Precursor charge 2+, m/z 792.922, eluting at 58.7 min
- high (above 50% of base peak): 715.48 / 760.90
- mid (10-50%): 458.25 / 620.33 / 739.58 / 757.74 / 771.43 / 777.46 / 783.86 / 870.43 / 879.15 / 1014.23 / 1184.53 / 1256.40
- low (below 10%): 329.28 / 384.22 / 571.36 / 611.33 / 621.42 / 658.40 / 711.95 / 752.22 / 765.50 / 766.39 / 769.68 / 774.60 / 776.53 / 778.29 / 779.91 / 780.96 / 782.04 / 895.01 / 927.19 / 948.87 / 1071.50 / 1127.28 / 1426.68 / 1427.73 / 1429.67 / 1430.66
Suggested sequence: [TMT6plex]-VQ[Deamidated]ISPDSGGLPER, secure, 99%
Calculated mass: 1583.8358 Da
Backbone bonds with an ion: 6 of 12
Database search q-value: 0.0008
Species: Homo sapiens
Measured neutral mass: 1583.829 Da
Fragment annotation: 329.28 b1 | 384.22 y3-17 | 458.25 b2 | 571.36 b3 or y5 | 611.33 y6-17 | 658.40 b4 | 715.48 y7 | 783.86 precursor-18^2 | 870.43 b6 | 927.19 y9 | 1014.23 y10 or b8 | 1071.50 b9 | 1184.53 b10 | 1256.40 y12

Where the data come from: The biological material was derived from Homo sapiens. Experimental condition: run type: fraction series; material: hiPSC-derived pancreatic endocrine cells and adult pancreatic islets (mixed in TMT pool); extract: basic pH reversed-phase peptide fraction. The proteins underwent trypsin digestion. Fragment spectra were generated by CID and measured on Orbitrap Fusion. Fragment m/z values are accurate only to about 0.5.